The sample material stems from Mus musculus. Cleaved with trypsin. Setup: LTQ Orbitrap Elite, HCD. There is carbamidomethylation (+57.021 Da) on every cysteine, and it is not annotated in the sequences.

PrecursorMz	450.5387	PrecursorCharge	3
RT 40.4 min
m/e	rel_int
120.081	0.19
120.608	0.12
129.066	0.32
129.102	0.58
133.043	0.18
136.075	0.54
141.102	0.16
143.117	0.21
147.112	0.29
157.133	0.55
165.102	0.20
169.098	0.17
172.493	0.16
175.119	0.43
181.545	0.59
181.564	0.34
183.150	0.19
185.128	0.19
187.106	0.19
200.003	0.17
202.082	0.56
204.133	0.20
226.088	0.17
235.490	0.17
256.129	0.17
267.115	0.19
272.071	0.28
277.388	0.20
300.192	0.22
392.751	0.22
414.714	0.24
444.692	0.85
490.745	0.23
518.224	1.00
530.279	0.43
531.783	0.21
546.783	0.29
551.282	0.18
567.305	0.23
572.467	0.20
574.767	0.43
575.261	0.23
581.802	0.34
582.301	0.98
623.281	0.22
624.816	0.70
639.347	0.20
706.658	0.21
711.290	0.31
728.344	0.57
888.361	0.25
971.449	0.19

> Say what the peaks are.
* 120.081 = imm(F)
* 133.043 = imm(C(cam))
* 175.119 = y1
* 202.082 = b2
* 444.692 = y7^2
* 518.224 = y8^2
* 574.767 = y9^2
* 623.281 = y10-17^2
* 728.344 = y6

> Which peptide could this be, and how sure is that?
SNIFCSNTNHR (firm, 99%)